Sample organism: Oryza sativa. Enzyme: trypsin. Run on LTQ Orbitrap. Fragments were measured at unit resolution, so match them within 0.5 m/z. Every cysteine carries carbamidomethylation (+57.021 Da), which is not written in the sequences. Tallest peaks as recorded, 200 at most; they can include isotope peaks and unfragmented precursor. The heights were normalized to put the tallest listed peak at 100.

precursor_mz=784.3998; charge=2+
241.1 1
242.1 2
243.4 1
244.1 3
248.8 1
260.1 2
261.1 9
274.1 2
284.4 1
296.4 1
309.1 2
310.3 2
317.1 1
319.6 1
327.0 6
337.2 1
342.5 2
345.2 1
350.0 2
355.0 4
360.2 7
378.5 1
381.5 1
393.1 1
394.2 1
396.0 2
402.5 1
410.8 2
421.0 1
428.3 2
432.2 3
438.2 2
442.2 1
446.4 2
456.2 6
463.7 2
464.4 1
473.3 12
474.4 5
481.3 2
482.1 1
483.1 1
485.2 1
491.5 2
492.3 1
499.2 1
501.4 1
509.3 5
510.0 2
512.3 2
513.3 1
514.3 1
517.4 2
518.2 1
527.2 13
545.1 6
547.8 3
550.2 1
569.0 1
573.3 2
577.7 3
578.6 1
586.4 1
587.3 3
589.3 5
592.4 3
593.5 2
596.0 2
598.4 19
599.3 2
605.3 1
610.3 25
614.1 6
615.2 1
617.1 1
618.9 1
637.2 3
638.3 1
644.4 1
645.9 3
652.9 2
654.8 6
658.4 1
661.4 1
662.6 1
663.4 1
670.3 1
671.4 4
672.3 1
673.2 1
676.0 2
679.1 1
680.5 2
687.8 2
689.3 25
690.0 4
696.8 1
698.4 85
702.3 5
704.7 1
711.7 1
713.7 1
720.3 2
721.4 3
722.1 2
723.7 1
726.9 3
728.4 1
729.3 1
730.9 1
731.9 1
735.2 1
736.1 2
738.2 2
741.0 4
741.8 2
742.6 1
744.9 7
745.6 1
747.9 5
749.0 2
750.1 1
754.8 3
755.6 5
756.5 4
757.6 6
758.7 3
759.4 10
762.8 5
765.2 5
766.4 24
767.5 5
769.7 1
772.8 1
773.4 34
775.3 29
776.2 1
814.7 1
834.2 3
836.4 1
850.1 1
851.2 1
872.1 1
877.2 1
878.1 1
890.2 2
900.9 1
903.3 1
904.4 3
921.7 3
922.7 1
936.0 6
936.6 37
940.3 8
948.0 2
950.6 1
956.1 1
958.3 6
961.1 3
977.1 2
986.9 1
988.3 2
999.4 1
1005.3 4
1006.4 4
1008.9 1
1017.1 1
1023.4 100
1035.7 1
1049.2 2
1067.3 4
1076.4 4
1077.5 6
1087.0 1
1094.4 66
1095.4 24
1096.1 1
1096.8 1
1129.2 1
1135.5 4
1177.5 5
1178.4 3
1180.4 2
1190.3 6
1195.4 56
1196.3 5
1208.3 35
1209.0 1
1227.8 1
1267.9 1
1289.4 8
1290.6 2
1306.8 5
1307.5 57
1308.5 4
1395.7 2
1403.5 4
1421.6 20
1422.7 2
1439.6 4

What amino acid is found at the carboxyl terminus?
That is lysine (K).

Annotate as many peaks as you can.
m/z 261.1: y2 +NK
m/z 360.2: y3 +V
m/z 473.3: y4 +L
m/z 610.3: y5 +H
m/z 773.4: y6 +Y
m/z 936.6: y7 +Y
m/z 1023.4: y8 +S
m/z 1094.4: y9 +A
m/z 1195.4: y10 +T
m/z 598.4: y10²⁺
m/z 698.4: y12²⁺ +SL
m/z 260.1: b3 +GDS
m/z 545.1: b6 +LTA
m/z 958.3: b9 +SYY
m/z 1208.3: b11 +HL
m/z 1307.5: b12 +V
m/z 1421.6: b13 +N
m/z 244.1: y2-NH3
m/z 1006.4: y8-NH3
m/z 1177.5: y10-H2O
m/z 689.3: y12-H2O²⁺
m/z 355.0: b4-H2O
m/z 527.2: b6-H2O
m/z 614.1: b7-H2O
m/z 940.3: b9-H2O
m/z 1289.4: b12-H2O
m/z 775.3: prec-H2O²⁺
m/z 474.4: y4+i
m/z 615.2: b7-H2O+i
m/z 1178.4: y10-H2O+i
m/z 1196.3: y10+i
m/z 1308.5: b12+i
m/z 1422.7: b13+i

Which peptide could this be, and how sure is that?
GDSLTASYYHLVNK 99%

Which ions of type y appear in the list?
y2, y3, y4, y5, y6, y7, y8, y9, y10 and y12.

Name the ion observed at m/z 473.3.
Identity of m/z 473.3: y4 - the last 4 residues (LVNK), charge 1+.

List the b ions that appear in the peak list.
b3, b6, b9, b11, b12 and b13.

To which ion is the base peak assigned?
The ion y8 accounts for m/z 1023.4: the last 8 residues (SYYHLVNK), charge 1+.